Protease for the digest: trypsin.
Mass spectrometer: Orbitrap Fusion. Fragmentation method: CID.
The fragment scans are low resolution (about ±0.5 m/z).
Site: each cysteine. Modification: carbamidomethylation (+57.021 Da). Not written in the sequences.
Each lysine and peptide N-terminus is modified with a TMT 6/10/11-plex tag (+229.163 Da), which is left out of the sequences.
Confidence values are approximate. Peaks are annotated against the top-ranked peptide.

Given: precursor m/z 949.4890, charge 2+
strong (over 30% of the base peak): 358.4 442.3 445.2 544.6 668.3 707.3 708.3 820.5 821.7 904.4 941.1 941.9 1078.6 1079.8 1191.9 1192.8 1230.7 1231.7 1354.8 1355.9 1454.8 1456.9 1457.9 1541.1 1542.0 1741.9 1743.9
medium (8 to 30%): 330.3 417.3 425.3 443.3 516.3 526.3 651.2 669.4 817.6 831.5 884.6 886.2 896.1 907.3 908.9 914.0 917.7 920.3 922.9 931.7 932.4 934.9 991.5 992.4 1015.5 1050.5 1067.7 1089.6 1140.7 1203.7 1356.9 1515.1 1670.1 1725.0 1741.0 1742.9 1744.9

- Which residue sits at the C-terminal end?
  Arginine (R).

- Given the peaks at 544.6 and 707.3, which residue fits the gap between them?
  Measured gap 162.7 versus residue mass 163.1: a match to tyrosine (Y).

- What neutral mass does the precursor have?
  Using (m/z − 1.00728) × 2, the mass is 1896.963 Da.

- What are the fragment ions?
  442.3 y4+ | 668.3 y6+ +PE | 831.5 y7+ +Y | 991.5 y8+ +C | 1078.6 y9+ +S | 1191.9 y10+ +L | 1354.8 y11+ +Y | 1541.1 y13+ +SV | 358.4 b1+ +Q | 445.2 b2+ +S | 544.6 b3+ +V | 707.3 b4+ +Y | 820.5 b5+ +L | 1067.7 b7+ +SC | 1230.7 b8+ +Y | 1456.9 b10+ +PE | 425.3 y4-NH3+ | 526.3 b3-H2O+ | 1050.5 b7-NH3+ | 330.3 a1+ | 417.3 a2+ | 516.3 a3+ | 669.4 y6+ isotope | 708.3 b4+ isotope | 1192.8 y10+ isotope

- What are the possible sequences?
  QSVYLSCYPEGPIR [0.99]